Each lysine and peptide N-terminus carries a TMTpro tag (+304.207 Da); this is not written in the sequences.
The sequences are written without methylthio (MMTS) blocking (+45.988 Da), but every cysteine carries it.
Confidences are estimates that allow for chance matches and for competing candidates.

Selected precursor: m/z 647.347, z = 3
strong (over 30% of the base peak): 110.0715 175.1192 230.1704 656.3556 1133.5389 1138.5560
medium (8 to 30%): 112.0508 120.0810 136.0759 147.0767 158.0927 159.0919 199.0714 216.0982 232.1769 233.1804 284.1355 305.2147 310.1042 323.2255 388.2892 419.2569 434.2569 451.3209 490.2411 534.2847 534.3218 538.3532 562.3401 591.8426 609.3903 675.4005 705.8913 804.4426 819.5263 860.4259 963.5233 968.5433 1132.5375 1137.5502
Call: NDTKEDVFVHQ (99%)
Explained intensity: 34%
Bonds covered: 7 of 10
Residues whose order the peaks leave open: T3-K4, E5-D6, F8-V9
Fragment ions: immonium H (110.0715); immonium F (120.0810); y1 (147.0767); y2 (284.1355); cleaved tag (305.2147); b1 (419.2569); b2 (534.2847); b4++ (534.3218); b6++ (656.3556); b7++ (705.8913)

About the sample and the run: The sample is from Homo sapiens. Conditions of this sample: strain: LNCaP; material: nuclear lysate. Protein digestion was performed with trypsin. Fragmentation was carried out by HCD, with Orbitrap Exploris 480 as the instrument.